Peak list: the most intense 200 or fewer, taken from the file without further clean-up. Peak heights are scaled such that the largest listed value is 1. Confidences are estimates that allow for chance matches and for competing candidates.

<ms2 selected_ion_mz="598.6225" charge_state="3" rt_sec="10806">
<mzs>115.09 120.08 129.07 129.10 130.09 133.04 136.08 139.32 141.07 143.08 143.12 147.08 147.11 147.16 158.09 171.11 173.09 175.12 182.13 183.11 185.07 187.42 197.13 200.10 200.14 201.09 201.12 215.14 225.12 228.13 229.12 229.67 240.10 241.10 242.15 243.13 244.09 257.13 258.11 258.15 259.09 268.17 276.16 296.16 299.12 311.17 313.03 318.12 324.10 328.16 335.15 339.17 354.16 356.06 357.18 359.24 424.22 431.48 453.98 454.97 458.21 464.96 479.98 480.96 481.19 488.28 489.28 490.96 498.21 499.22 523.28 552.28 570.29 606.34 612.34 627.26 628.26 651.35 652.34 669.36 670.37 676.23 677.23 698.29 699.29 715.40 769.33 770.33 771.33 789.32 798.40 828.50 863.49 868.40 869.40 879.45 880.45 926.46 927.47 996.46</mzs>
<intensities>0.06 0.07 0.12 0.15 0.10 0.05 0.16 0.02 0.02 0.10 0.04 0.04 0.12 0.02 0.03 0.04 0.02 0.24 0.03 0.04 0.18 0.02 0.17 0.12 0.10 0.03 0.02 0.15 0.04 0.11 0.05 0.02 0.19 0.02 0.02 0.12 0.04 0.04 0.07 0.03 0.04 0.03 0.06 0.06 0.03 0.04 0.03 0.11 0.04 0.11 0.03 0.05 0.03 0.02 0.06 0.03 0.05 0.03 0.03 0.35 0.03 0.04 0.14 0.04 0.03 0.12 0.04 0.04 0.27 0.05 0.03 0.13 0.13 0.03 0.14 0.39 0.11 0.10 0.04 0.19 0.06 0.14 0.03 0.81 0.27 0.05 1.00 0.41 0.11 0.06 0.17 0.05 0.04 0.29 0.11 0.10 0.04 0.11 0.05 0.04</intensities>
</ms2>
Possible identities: {"ELAQQVQ[Deamidated]QVAAEYC[Carbamidomethyl]R": "95%"}
Modifications: deamidation on Q7 and carbamidomethylation on C14 | Molecular formula: C75H120N22O27S | Share of listed intensity explained: 67% | Backbone bonds with an ion: 11 of 14 | Source protein: Probable ATP-dependent RNA helicase DDX5 (DDX5, P17844) | Residues: 178-192 | Observed mass: 1792.846 Da | Stretches of unproven order: E1-L2, A3-Q5
Fragment assignments: 175.12 is y1, 335.15 is y2, 498.21 is y3, 627.26 is y4, 698.29 is y5, 769.33 is y6, 868.40 is y7, 996.46 is y8, 243.13 is b2, 570.29 is b5, 669.36 is b6, 798.40 is b7, 926.46 is b8, 158.09 is y1-NH3, 318.12 is y2-NH3, 481.19 is y3-NH3, 225.12 is b2-H2O, 296.16 is b3-H2O, 424.22 is b4-H2O, 552.28 is b5-H2O, 651.35 is b6-H2O, 652.34 is b6-NH3, 215.14 is a2, 115.09 is int. AA-CO, 143.08 is int. AA, 143.12 is int. VA-CO, 171.11 is int. VA, 173.09 is int. AE-CO, 200.10 is int. AQ, 200.14 is int. QV-CO, 201.09 is int. AE, 201.12 is int. VQ[Deamidated]-CO, 228.13 is int. QV, 229.12 is int. VQ[Deamidated], 242.15 is int. VAA, 257.13 is int. QQ, 258.11 is int. Q[Deamidated]Q, 324.10 is int. YC[Carbamidomethyl], 328.16 is int. AQQ, 357.18 is int. QVQ[Deamidated], 133.04 is C(cam) immonium, 136.08 is Y immonium, 499.22 is y3 iso1, 628.26 is y4 iso1, 670.37 is b6 iso1, 699.29 is y5 iso1, 770.33 is y6 iso1, 869.40 is y7 iso1, 927.47 is b8 iso1

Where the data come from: The sample was obtained from Homo sapiens. Sample conditions: strain: HEK293T; material: cells; method: Q Exactive, data-dependent MS/MS. Digest: trypsin. Fragmentation | HCD.